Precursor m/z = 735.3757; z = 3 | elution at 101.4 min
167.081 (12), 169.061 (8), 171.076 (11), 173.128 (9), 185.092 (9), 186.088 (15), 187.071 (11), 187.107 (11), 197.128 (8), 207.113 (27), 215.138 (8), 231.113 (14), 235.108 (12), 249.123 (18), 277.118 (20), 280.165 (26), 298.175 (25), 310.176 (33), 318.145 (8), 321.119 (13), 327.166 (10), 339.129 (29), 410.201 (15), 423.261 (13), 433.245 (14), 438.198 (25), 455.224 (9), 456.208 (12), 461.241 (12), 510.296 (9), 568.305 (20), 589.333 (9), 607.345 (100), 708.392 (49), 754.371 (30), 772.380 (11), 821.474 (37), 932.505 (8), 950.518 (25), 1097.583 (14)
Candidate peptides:
1. QGSTVLGEFTSFEITPSLYK (prob. 0.99)
Error: +0.2 ppm; Share of listed intensity explained: 81%; Backbone bonds with an ion: 10 of 19; Taxon: Priestia megaterium
Identified fragments: 167.081 (int(PS-H2O)), 169.061 (b2-NH3), 185.092 (int(PS)), 186.088 (b2), 187.071 (int(GE)), 197.128 (int(IT-H2O)), 207.113 (int(SF-CO)), 215.138 (int(IT)), 231.113 (int(FT-H2O)), 235.108 (int(SF)), 249.123 (int(FT)), 277.118 (int(EF)), 280.165 (int(PSL-H2O)), 298.175 (int(PSL)), 310.176 (y2), 423.261 (y3), 455.224 (b5-H2O), 456.208 (b5-NH3), 461.241 (int(PSLY)), 510.296 (y4), 568.305 (b6-H2O), 589.333 (y5-H2O), 607.345 (y5), 708.392 (y6), 754.371 (b8-H2O), 772.380 (b8), 821.474 (y7), 932.505 (y8-H2O), 950.518 (y8), 1097.583 (y9)

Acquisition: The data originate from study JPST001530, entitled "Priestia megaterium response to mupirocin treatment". Material from Priestia megaterium NBRC 15308 = ATCC 14581 was analysed. Proteomic analysis of Priestia megaterium cells on a Q Exactive mass spectrometer. The sample: strain: NBRC 15308 (ATCC 14581). The digesting enzyme was trypsin. Source instrument: Q Exactive.